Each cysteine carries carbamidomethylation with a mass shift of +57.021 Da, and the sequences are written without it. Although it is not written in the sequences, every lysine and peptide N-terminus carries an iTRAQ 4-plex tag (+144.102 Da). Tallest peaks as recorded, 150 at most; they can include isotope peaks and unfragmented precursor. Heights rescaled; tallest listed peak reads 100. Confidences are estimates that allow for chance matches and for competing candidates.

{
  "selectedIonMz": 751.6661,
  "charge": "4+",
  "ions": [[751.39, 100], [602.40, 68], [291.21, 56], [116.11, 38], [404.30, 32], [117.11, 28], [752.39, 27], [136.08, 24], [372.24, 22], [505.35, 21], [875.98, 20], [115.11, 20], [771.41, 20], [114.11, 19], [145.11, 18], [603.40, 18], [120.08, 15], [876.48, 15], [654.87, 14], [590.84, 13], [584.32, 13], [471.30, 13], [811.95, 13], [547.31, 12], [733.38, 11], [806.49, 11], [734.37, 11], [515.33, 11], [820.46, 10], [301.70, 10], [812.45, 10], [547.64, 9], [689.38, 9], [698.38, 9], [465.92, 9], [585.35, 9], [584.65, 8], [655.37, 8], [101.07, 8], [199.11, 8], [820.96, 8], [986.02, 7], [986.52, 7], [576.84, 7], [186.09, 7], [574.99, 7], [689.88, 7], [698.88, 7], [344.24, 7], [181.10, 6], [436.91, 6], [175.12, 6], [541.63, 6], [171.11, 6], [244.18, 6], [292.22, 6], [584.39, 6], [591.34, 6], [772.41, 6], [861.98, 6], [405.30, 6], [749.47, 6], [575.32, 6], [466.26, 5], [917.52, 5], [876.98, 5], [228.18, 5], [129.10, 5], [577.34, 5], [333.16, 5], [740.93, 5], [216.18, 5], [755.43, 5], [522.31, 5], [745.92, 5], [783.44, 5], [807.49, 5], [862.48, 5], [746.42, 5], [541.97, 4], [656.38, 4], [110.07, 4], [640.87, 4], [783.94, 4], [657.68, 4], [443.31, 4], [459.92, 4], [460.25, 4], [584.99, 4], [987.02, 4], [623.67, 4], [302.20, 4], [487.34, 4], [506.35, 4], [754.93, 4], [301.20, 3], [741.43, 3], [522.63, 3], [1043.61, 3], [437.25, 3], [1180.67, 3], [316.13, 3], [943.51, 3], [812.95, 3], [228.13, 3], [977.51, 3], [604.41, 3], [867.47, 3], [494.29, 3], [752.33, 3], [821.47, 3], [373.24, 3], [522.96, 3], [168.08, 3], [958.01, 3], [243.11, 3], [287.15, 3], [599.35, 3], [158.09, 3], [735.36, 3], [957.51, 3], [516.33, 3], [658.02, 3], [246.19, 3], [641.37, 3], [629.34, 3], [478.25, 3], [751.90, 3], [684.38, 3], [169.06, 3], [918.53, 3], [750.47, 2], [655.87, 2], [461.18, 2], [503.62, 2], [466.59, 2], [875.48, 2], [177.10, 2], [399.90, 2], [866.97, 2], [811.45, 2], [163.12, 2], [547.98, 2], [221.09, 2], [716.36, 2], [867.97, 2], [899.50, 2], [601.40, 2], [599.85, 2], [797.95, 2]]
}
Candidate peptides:
1. VGAVNADKHQSLGGQYGVQGFPTIK (99%)
Chemical formula: C126[13C]9H215N36[15N]3O38 | Precursor mass error: +1.7 ppm | Bonds covered: 23 of 24 | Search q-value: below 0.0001 | Neutral mass: 3002.635 Da | Residues the ladder does not order: V18-Q19
Fragment annotation: 602.40: y4+ | 291.21: y1+ | 116.11: tag reporter | 404.30: y2+ | 117.11: tag reporter | 136.08: Y immonium | 372.24: b3+ | 505.35: y3+ | 875.98: b15++ | 115.11: tag reporter | 771.41: b7+ | 114.11: tag reporter | 145.11: intact tag | 603.40: y4+ iso1 | 120.08: F immonium | 876.48: b15++ iso1 | 654.87: b10++ | 590.84: b9++ | 584.32: b15+++ | 471.30: b4+ | 811.95: b14++ | 806.49: y6+ | 301.70: y4++ | 812.45: b14++ iso1 | 689.38: b11-H2O++ | 698.38: b11++ | 465.92: b11+++ | 585.35: b5+ | 584.65: b15+++ iso1 | 655.37: b10++ iso1 | 101.07: Q immonium | 199.11: internal PT | 986.02: b17++ | 986.52: b17++ iso1 | 186.09: internal NA | 689.88: b11-H2O++ iso1 | 698.88: b11++ iso1 | 344.24: a3+ | 181.10: internal PT-H2O | 436.91: b10+++ | 541.63: b14+++ | 171.11: internal AV | 244.18: b1+ | 292.22: y1+ iso1 | 584.39: y4-H2O+ | 591.34: b9++ iso1 | 772.41: b7+ iso1 | 405.30: y2+ iso1 | 749.47: y5+ | 466.26: b11+++ iso1 | 917.52: y7-NH3+ | 876.98: b15++ iso2 | 333.16: internal QGF | 216.18: a1+ | 755.43: b12++ iso1 | 522.31: b8++ | 745.92: b12-H2O++ | 783.44: b13++ | 807.49: y6+ iso1 | 746.42: b12-H2O++ iso1 | 541.97: b14+++ iso1 | 656.38: b6+ | 110.07: H immonium | 783.94: b13++ iso1 | 657.68: b17+++ | 443.31: a4+ | 584.99: b15+++ iso2 | 987.02: b17++ iso2 | 302.20: y4++ iso1 | 487.34: y3-H2O+ | 506.35: y3+ iso1 | 754.93: b12++ | 301.20: b2+ | 522.63: b13+++ | 1043.61: b8+ | 437.25: b10+++ iso1 | 1180.67: b9+ | 812.95: b14++ iso2 | 228.13: internal VQ | 977.51: b17-NH3++ | 604.41: y4+ iso2 | 867.47: b15-H2O++ iso1 | 373.24: b3+ iso1 | 522.96: b13+++ iso1 | 958.01: b16++ iso1 | 243.11: internal GGQ | 158.09: internal NA-CO | 957.51: b16++ | 658.02: b17+++ iso1 | 918.53: y7-NH3+ iso1 | 750.47: y5+ iso1 | 655.87: b10++ iso2 | 503.62: b12+++ | 466.59: b11+++ iso2 | 866.97: b15-H2O++ | 221.09: internal YG | 867.97: b15-H2O++ iso2

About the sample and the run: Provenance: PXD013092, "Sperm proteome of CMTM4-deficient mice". Sampled organism(s): Mus musculus. Experimental condition: material: sperm; itraq mix: Cmtm4 knockout and wild type. The proteins were cleaved with trypsin. Data were collected on Q Exactive.